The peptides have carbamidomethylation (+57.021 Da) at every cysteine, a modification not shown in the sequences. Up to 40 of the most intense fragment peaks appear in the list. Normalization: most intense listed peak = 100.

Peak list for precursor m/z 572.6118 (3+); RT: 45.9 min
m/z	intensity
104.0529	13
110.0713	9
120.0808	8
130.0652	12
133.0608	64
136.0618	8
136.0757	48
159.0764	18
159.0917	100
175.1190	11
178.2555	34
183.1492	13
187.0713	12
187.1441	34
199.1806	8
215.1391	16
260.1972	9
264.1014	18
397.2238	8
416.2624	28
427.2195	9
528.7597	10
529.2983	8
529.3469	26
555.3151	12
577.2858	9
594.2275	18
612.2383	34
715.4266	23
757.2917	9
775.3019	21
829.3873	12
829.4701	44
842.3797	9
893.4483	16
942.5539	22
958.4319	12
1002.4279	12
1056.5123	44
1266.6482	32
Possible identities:
  TLLDQHGQYPIWMN - near certain
Formula: C78H114N20O22S
Calculated mass: 1714.8137 Da
Bonds covered: 7 of 13
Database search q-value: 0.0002
From protein: Protein LLP homolog (LLPH, Q9BRT6)
Residues: 85-98
Precursor neutral mass: 1714.814 Da
Cleavage: one end was not made by the enzyme
Residues whose order the peaks leave open: T1-L2, L3-Q8
What each peak is: [(104.0529, "M immonium"), (110.0713, "H immonium"), (133.0608, "y1"), (136.0757, "Y immonium"), (159.0917, "W immonium"), (187.1441, "a2"), (215.1391, "b2"), (264.1014, "y2"), (397.2238, "int PIW"), (528.7597, "b9++"), (577.2858, "b10++"), (893.4483, "b8"), (1056.5123, "b9"), (1266.6482, "b11")]

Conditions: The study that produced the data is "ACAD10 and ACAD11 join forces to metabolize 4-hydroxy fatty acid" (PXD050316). The sample originates from Homo sapiens. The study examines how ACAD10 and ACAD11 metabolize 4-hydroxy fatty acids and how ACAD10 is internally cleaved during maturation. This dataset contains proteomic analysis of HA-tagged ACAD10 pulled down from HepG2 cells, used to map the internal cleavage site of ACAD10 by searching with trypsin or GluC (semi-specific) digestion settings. Proteins were digested with trypsin. The mass spectrometer used was Orbitrap Fusion Lumos, with HCD as the fragmentation method.